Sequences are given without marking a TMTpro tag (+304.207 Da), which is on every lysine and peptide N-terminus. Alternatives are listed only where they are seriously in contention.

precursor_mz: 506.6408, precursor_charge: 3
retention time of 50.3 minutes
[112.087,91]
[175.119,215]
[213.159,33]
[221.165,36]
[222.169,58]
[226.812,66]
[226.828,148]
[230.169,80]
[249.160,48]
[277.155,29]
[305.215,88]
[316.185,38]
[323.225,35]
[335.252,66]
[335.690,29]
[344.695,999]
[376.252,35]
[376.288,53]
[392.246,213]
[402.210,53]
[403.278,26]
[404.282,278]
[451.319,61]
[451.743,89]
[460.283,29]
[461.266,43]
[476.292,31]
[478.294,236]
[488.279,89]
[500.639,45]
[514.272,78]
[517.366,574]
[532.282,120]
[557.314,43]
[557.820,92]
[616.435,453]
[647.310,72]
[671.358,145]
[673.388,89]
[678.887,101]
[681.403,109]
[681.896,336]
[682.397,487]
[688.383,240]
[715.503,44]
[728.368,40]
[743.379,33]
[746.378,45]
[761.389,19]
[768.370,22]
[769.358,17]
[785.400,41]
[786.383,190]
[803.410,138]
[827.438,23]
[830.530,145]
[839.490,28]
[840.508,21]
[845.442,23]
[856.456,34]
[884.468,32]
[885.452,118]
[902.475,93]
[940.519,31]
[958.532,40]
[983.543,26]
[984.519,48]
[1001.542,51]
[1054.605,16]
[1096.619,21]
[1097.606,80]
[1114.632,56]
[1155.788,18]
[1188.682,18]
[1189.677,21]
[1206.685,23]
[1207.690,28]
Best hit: VLVVDGGGSVRR [high]
Molecular formula: C59[13C]7H117N19[15N]2O19
Precursor mass error: -0.3 ppm
Cleavages seen: 7 of 11
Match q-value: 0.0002
Order taken from the database: G7-R11
What each peak is: R-17 immonium at 112.087 | y1 at 175.119 | internal LV at 213.159 | tag ion at 305.215 | y6(2+) at 316.185 | y7-18(2+) at 335.690 | y7(2+) at 344.695 | a1 at 376.288 | y8(2+) at 402.210 | b1 at 404.282 | y9(2+) at 451.743 | p-18(3+) at 500.639 | b2 at 517.366 | y5-17 at 557.314 | y11(2+) at 557.820 | b3 at 616.435 | y7-17 at 671.358 | y7 at 688.383 | b4 at 715.503 | y8-18 at 785.400 | y8-17 at 786.383 | y8 at 803.410 | b5 at 830.530 | y9-18 at 884.468 | y9-17 at 885.452 | y9 at 902.475 | y10-18 at 983.543 | y10-17 at 984.519 | y10 at 1001.542 | y11-18 at 1096.619 | y11-17 at 1097.606 | y11 at 1114.632

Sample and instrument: Protease: trypsin. The data come from Orbitrap Fusion Lumos.